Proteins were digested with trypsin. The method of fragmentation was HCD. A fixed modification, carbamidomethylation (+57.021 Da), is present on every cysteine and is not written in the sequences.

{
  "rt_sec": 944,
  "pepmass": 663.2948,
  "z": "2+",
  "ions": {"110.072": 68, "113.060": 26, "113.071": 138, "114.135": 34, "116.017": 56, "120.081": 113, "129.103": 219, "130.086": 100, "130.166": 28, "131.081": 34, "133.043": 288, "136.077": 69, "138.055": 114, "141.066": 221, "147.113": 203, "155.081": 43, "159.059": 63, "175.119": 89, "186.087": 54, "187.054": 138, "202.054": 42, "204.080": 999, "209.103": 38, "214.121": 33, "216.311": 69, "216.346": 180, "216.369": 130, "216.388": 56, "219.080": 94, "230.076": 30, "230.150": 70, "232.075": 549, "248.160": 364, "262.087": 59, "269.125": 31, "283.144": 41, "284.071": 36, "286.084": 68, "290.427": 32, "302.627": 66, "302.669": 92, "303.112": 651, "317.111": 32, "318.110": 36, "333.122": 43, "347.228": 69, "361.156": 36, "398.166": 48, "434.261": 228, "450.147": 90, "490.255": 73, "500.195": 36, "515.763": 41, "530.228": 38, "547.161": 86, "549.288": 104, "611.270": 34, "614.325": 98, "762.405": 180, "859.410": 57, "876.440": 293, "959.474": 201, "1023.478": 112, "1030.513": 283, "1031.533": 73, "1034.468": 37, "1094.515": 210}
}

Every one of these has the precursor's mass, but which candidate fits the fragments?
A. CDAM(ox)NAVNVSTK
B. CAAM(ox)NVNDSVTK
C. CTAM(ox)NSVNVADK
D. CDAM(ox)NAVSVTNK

CAAM(ox)NVNDSVTK (B).

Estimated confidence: 99%
Ion assignments:
mz,ion
147.11,y1
248.16,y2
347.23,y3
434.26,y4
549.29,y5
762.41,y7
876.44,y8
1023.48,y9
1094.52,y10
232.08,b2
303.11,b3
450.15,b4
129.10,y1-H2O
130.09,y1-NH3
230.15,y2-H2O
859.41,y8-NH3
959.47,y9-CH4SO
1030.51,y10-CH4SO
500.20,b5-CH4SO
547.16,b5-NH3
133.04,a1
204.08,a2
214.12,int. NV
219.08,int. AM(ox)
230.08,int. ND
262.09,int. M(ox)N
317.11,int. NDS
333.12,int. AM(ox)N
361.16,int. M(ox)NV